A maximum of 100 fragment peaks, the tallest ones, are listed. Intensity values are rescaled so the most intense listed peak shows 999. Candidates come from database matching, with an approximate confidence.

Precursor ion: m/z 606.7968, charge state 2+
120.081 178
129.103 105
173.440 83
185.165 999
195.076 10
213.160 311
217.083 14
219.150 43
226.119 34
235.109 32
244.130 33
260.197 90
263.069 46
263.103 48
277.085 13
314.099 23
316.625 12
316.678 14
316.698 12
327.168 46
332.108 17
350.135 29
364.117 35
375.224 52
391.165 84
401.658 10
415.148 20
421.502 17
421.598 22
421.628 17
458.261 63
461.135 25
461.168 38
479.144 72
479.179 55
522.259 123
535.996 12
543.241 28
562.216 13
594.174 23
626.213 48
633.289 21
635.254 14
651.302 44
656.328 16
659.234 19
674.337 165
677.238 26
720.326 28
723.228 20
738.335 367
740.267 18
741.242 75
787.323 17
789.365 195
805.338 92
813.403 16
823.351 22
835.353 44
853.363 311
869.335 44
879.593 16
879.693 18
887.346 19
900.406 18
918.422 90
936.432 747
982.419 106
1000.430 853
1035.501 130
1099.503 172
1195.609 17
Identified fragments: y2+ = 260.197, y3+ = 375.224, y4+ = 522.259, y5+ = 651.302, y6+ = 738.335, y7+ = 853.363, y8+ = 1000.430, y9+ = 1099.503, b2+ = 213.160, y4-CH4SO+ = 458.261, y5-H2O+ = 633.289, y6-CH4SO+ = 674.337, y6-H2O+ = 720.326, y7-CH4SO+ = 789.365, y7-H2O+ = 835.353, y8-CH4SO+ = 936.432, y8-H2O+ = 982.419, y9-CH4SO+ = 1035.501, a2+ = 185.165, int(SE) = 217.083, int(FD-CO) = 235.109, int(DK) = 244.130, int(M[Oxidation]D) = 263.069, int(FD) = 263.103, int(EM[Oxidation]) = 277.085, int(DSE-H2O) = 314.099, int(DSE) = 332.108, int(FDS) = 350.135, int(SEM[Oxidation]) = 364.117, int(M[Oxidation]DK) = 391.165, int(DSEM[Oxidation]) = 479.144, int(FDSE) = 479.179, Imm-F = 120.081
Top hit: IVFDSEM[Oxidation]DKL (prob. 0.99)
Modified residues: oxidation on M7
Theoretical neutral mass: 1211.5744 Da
Mass error: +3.8 ppm
Share of listed intensity explained: 82%
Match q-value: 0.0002
Source protein: DNA-directed RNA polymerase I subunit RPA1 (POLR1A, O95602)
Position in protein: 400-409
Protein's organism: Homo sapiens
Order not fixed by the main ion series: K9-L10

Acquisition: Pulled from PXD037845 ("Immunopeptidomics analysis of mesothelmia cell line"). Species sampled: Homo sapiens. Which protease was used? None; the peptides were measured undigested. Note that the instrument was Orbitrap Fusion.